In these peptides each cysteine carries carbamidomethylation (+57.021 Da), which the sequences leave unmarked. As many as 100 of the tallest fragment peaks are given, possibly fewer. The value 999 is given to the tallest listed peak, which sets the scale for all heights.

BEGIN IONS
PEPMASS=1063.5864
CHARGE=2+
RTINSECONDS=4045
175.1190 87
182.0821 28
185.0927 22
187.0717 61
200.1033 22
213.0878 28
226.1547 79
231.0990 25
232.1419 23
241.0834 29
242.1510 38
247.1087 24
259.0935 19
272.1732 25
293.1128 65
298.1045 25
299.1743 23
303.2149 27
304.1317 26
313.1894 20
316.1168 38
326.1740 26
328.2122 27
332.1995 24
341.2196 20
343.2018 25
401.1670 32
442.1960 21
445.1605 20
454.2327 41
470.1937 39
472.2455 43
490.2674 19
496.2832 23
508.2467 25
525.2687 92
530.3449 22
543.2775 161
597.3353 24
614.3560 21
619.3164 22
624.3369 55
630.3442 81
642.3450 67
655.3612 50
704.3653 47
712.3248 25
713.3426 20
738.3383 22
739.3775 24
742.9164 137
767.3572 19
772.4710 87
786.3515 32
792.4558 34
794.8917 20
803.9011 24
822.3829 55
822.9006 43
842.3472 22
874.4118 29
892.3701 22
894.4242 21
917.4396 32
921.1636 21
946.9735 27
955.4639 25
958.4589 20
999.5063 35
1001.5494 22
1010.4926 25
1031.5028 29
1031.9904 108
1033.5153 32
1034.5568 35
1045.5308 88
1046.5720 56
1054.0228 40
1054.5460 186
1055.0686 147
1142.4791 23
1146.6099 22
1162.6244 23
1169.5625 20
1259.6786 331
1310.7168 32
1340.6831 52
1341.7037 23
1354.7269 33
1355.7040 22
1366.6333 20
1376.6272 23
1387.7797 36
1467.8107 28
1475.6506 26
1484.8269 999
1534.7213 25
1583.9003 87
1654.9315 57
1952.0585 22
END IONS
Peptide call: ETLQAVPKPGAFDLEQVKR
P(correct): 99%
Formula: C95H156N26O29 | Monoisotopic mass: 2125.1532 Da | Precursor mass error: +2.4 ppm | Cleavages seen: 13 of 18 | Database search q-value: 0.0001 | Source protein: DNA-directed RNA polymerase, mitochondrial (POLRMT, O00411) | Taxon: Homo sapiens | Observed mass: 2125.158 Da
Peak annotations:
175.1190,y1
303.2149,y2
530.3449,y4
772.4710,y6
1034.5568,y8
1162.6244,y10
1259.6786,y11
630.3442,y11^2
1387.7797,y12
1484.8269,y13
742.9164,y13^2
1583.9003,y14
792.4558,y14^2
1654.9315,y15
231.0990,b2
472.2455,b4
543.2775,b5
642.3450,b6
1467.8107,b14
1952.0585,b18
213.0878,b2-H2O
326.1740,b3-H2O
454.2327,b4-H2O
525.2687,b5-H2O
624.3369,b6-H2O
614.3560,a6
1055.0686,p-NH3^2
200.1033,int. QA
226.1547,int. PK
242.1510,int. LQ
299.1743,int. QAV
313.1894,int. LQA
343.2018,int. TLQ

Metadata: The analysed material came from Homo sapiens. Experimental condition: material: cells; extract: anti-Flag immunoprecipitation. The protease here was trypsin. For these measurements the instrument was Q Exactive HF and fragmentation was done by HCD.